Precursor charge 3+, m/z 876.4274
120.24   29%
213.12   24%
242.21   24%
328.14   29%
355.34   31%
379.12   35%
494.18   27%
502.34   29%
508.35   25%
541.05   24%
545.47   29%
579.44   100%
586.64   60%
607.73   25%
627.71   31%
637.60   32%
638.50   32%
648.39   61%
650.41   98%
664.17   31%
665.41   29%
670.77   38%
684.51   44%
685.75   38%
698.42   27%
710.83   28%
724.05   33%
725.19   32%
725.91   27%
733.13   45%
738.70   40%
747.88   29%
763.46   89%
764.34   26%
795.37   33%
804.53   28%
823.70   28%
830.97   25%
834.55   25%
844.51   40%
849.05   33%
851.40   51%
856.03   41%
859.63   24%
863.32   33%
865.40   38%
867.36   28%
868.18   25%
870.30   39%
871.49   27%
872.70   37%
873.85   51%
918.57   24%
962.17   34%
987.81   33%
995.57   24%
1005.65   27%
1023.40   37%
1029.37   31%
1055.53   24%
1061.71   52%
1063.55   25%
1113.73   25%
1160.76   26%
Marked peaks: 120.24: Imm-F, 213.12: b2-NH3, 379.12: y3, 508.35: y4, 579.44: y5, 650.41: y6, 763.46: y7, 764.34: y7 isotope, 795.37: b7, 867.36: b16-H2O 2+, 995.57: a9, 1023.40: b9, 1061.71: y10, 1160.76: y11
Best match: TQAFM(ox)EALDVDETVGQLLAAEGFR - high, 90%
Molecular formula: C114H179N29O40S; Calculated mass: 2626.2585 Da; Matched intensity: 28%; Bond coverage: 9 of 23; Protein match: Transcription termination/antitermination protein NusA (nusA, A0A2N9AQV6); Observed mass: 2626.260 Da; Order not fixed by the main ion series: T1-A7, L8-D9, V10-T13, G15-L17, G22-R24

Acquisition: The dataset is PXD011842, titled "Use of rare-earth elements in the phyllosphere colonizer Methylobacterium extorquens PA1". Origin (species): Methylorubrum extorquens PA1. Recorded for this sample: strain: PA1; material: bacterial cells. Digested with trypsin. Spectra from Orbitrap Fusion, fragmentation method HCD. Fragment m/z values are accurate only to about 0.5.